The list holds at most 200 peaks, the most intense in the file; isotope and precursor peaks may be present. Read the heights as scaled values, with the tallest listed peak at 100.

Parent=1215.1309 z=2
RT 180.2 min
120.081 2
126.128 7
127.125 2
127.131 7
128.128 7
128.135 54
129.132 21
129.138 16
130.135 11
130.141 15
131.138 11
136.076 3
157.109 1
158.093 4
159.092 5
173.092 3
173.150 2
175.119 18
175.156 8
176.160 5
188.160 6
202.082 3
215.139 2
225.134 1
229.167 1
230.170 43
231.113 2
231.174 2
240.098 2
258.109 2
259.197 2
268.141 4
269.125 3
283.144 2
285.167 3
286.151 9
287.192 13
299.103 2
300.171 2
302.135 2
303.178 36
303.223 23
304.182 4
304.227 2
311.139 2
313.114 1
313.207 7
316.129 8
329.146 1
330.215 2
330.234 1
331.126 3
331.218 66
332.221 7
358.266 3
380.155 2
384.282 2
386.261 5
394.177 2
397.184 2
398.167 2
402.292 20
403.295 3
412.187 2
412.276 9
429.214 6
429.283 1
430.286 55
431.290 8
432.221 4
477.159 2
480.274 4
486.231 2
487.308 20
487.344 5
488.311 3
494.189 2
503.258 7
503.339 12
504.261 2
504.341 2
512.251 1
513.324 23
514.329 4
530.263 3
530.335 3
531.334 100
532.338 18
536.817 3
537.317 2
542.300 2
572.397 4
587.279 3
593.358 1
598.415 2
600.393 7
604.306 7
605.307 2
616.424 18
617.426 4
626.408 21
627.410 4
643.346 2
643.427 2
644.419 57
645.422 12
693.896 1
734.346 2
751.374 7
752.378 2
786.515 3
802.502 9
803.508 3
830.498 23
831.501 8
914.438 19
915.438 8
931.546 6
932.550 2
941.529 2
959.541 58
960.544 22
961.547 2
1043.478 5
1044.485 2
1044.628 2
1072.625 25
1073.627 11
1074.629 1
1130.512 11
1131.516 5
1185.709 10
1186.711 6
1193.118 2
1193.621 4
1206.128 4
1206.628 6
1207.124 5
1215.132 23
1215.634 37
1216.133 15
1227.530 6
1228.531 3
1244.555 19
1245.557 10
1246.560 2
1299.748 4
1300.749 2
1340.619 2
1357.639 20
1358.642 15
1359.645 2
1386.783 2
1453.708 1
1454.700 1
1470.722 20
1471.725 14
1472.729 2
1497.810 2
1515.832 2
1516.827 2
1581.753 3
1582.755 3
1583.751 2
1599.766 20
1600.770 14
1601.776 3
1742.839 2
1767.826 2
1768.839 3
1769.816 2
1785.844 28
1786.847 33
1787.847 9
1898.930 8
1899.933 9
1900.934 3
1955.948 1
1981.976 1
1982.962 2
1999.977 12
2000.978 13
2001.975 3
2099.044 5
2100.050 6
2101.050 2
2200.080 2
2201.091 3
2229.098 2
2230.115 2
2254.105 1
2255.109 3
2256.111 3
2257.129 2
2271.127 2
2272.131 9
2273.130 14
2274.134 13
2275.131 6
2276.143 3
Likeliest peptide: [TMT6plex]-TVTIWEIINSEYFTAEQR (high)
PTMs: a TMT 6/10/11-plex tag on the N-terminus
Formula: C108[13C]4H170N25[15N]O34
Precursor error: -0.2 ppm
Explained intensity: 87%
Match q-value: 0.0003
From protein: Plectin (PLEC, Q15149)
Residues: 3058-3075
Protein's organism: Homo sapiens
Measured neutral mass: 2428.247 Da
Order taken from the database: none
Matched peaks: 175.119 -> y1 | 303.178 -> y2 | 432.221 -> y3 | 503.258 -> y4 | 604.306 -> y5 | 751.374 -> y6 | 914.438 -> y7 | 1043.478 -> y8 | 1130.512 -> y9 | 1244.555 -> y10 | 1357.639 -> y11 | 1470.722 -> y12 | 1599.766 -> y13 | 1785.844 -> y14 | 1898.930 -> y15 | 1999.977 -> y16 | 2099.044 -> y17 | 331.218 -> b1 | 430.286 -> b2 | 531.334 -> b3 | 644.419 -> b4 | 830.498 -> b5 | 959.541 -> b6 | 1072.625 -> b7 | 1185.709 -> b8 | 1299.748 -> b9 | 1386.783 -> b10 | 1515.832 -> b11 | 157.109 -> y1-H2O | 158.093 -> y1-NH3 | 285.167 -> y2-H2O | 286.151 -> y2-NH3 | 486.231 -> y4-NH3 | 587.279 -> y5-NH3 | 734.346 -> y6-NH3 | 1227.530 -> y10-NH3 | 1340.619 -> y11-NH3 | 1453.708 -> y12-NH3 | 1581.753 -> y13-H2O | 1767.826 -> y14-H2O | 1981.976 -> y16-H2O | 1982.962 -> y16-NH3 | 412.276 -> b2-H2O | 513.324 -> b3-H2O | 626.408 -> b4-H2O | 941.529 -> b6-H2O | 1497.810 -> b11-H2O | 303.223 -> a1 | 402.292 -> a2 | 503.339 -> a3 | 616.424 -> a4 | 802.502 -> a5 | 931.546 -> a6 | 1044.628 -> a7 | 1206.128 -> precursor-H2O 2+ | 1206.628 -> precursor-NH3 2+ | 1215.132 -> precursor 2+ | 173.092 -> int TA | 202.082 -> int NS | 215.139 -> int TI | 240.098 -> int EQ-H2O | 258.109 -> int EQ | 283.144 -> int YF-CO | 300.171 -> int IW | 302.135 -> int TAE | 311.139 -> int YF | 313.114 -> int NSE-H2O | 316.129 -> int WE | 329.146 -> int AEQ | 331.126 -> int NSE | 394.177 -> int YFT-H2O | 412.187 -> int YFT | 429.214 -> int IWE | 494.189 -> int NSEY | 530.263 -> int TIWE | 542.300 -> int IWEI | 120.081 -> F immonium | 136.076 -> Y immonium | 159.092 -> W immonium | 230.170 -> tag ion | 126.128 -> reporter | 127.125 -> reporter | 127.131 -> reporter | 128.128 -> reporter | 128.135 -> reporter | 129.132 -> reporter | 129.138 -> reporter | 130.135 -> reporter | 130.141 -> reporter | 131.138 -> reporter | 231.174 -> tag ion iso1 | 304.182 -> y2 iso1 | 304.227 -> a1 iso1 | 332.221 -> b1 iso1 | 403.295 -> a2 iso1 | 431.290 -> b2 iso1 | 504.261 -> y4 iso1 | 504.341 -> a3 iso1 | 514.329 -> b3-H2O iso1 | 532.338 -> b3 iso1 | 605.307 -> y5 iso1 | 617.426 -> a4 iso1 | 627.410 -> b4-H2O iso1 | 645.422 -> b4 iso1 | 752.378 -> y6 iso1 | 803.508 -> a5 iso1 | 831.501 -> b5 iso1 | 915.438 -> y7 iso1 | 932.550 -> a6 iso1 | 960.544 -> b6 iso1 | 961.547 -> b6 iso2 | 1044.485 -> y8 iso1 | 1073.627 -> b7 iso1 | 1074.629 -> b7 iso2 | 1131.516 -> y9 iso1 | 1186.711 -> b8 iso1 | 1207.124 -> precursor-NH3 2+ iso1 | 1215.634 -> precursor 2+ iso1 | 1216.133 -> precursor 2+ iso2 | 1228.531 -> y10-NH3 iso1 | 1245.557 -> y10 iso1 | 1246.560 -> y10 iso2 | 1300.749 -> b9 iso1 | 1358.642 -> y11 iso1 | 1359.645 -> y11 iso2 | 1454.700 -> y12-NH3 iso1 | 1471.725 -> y12 iso1 | 1472.729 -> y12 iso2 | 1516.827 -> b11 iso1 | 1582.755 -> y13-H2O iso1 | 1583.751 -> y13-H2O iso2 | 1600.770 -> y13 iso1 | 1601.776 -> y13 iso2 | 1768.839 -> y14-H2O iso1 | 1786.847 -> y14 iso1 | 1787.847 -> y14 iso2 | 1899.933 -> y15 iso1 | 1900.934 -> y15 iso2 | 2000.978 -> y16 iso1 | 2001.975 -> y16 iso2 | 2100.050 -> y17 iso1 | 2101.050 -> y17 iso2

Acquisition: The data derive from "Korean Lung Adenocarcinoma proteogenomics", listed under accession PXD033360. The sample was obtained from Homo sapiens. Sample conditions: material: lung tissue; clinical group: never-smoker lung adenocarcinoma without EGFR or ALK alteration; extract: tryptic peptides, high-pH reversed-phase fraction, global proteome; fraction: 15. The peptides result from digestion with trypsin. Instrument: Q Exactive, HCD.